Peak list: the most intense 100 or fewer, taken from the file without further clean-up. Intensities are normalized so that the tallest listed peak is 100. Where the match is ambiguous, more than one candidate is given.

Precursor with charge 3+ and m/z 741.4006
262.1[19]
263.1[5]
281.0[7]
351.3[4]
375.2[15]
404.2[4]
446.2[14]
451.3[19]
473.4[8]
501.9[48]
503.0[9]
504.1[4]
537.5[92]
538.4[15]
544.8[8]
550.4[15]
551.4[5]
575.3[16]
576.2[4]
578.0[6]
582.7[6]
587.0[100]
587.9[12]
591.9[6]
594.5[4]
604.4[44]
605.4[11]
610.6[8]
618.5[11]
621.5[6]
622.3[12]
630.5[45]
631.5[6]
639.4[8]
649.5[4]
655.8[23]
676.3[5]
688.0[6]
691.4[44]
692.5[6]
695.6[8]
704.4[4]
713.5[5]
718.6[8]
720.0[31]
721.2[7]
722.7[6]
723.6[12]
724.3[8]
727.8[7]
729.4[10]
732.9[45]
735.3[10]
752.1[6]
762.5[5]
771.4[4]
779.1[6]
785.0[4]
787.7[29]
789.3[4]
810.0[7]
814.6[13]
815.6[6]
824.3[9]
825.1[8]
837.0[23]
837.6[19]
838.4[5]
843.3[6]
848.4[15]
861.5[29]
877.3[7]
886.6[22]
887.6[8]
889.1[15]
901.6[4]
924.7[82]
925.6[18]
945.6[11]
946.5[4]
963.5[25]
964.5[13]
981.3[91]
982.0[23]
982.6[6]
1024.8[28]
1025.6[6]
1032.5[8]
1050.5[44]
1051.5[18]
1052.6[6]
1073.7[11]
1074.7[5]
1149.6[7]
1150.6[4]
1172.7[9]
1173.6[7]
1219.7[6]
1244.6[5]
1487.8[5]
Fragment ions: 262.1 = y2; 375.2 = y3; 446.2 = y4; 575.3 = y5; 735.3 = y6; 848.4 = y7; 963.5 = y8; 1050.5 = y9; 1149.6 = y10; 639.4 = y12^2; 810.0 = y15^2; 404.2 = b1; 604.4 = b3; 814.6 = b5; 945.6 = b6; 501.9 = b7^2; 1073.7 = b8; 537.5 = b8^2; 1172.7 = b9; 587.0 = b9^2; 630.5 = b10^2; 688.0 = b11^2; 1487.8 = b12; 889.1 = b14^2; 924.7 = b15^2; 981.3 = b16^2; 1024.8 = b17^2; 621.5 = b10-H2O^2; 576.2 = y5 isotope; 605.4 = b3 isotope; 964.5 = y8 isotope; 1051.5 = y9 isotope; 1074.7 = b8 isotope; 1150.6 = y10 isotope; 1173.6 = b9 isotope
Rank 1: (tmtpro)-VTVPLMGAVSDLC(cam)EALSR
How sure: 99%
Modifications: a TMTpro tag on the N-terminus and carbamidomethylation on C13 | Mass error: +1.3 ppm | Explained intensity: 55% | Backbone bonds with an ion: 15 of 17 | Species: Homo sapiens | Order not fixed by the main ion series: T2-V3, P4-L5

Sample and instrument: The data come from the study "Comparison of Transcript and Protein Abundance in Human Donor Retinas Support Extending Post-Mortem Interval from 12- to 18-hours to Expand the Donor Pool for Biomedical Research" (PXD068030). Organism: Homo sapiens. The sample: material: retina (macular punch inferior to fovea); mixed in multiplex: post-mortem interval 12 h and 18 h, 7 donors; fraction: high pH fraction 32% acetonitrile. Digested with trypsin. MS instrument: Orbitrap Eclipse | fragmentation: CID. Fragment masses are of low resolution, good to about 0.5 m/z.